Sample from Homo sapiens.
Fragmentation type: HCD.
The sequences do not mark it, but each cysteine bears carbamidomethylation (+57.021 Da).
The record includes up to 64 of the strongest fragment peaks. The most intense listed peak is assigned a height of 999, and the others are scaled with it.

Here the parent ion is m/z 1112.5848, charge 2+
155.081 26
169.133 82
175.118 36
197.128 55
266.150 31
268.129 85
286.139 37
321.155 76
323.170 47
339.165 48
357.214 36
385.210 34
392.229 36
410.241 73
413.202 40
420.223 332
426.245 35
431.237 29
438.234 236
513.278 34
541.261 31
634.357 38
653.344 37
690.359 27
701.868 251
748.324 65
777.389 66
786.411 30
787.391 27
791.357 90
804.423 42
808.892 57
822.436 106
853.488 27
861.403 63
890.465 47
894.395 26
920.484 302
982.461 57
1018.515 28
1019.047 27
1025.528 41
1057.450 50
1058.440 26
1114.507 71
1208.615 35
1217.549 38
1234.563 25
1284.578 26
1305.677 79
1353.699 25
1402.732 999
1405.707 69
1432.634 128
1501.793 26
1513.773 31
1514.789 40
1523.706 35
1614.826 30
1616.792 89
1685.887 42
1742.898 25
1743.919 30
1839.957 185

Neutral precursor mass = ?
2223.155 Da. Working: subtract the proton mass 1.00728 from the m/z, then multiply by 2.

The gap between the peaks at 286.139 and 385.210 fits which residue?
Subtraction gives 99.071, which matches the residue mass of valine (V) (99.068).

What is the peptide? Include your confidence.
STPVPGPSVPPPEELQVSPGPR
Match confidence: firm, 99%

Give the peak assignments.
155.081: internal PG, 169.133: internal PV-CO, 175.118: y1, 197.128: internal PV, 268.129: b3-H2O, 286.139: b3, 339.165: internal PGPS, 357.214: a4, 385.210: b4, 426.245: y4, 438.234: internal PGPSV, 513.278: y5, 653.344: y12 2+, 701.868: y13 2+, 786.411: y15-NH3 2+, 804.423: b9-H2O, 822.436: b9, 853.488: y8, 920.484: y18 2+, 1208.615: y11, 1305.677: y12, 1402.732: y13, 1501.793: y14, 1685.887: y16, 1742.898: y17, 1839.957: y18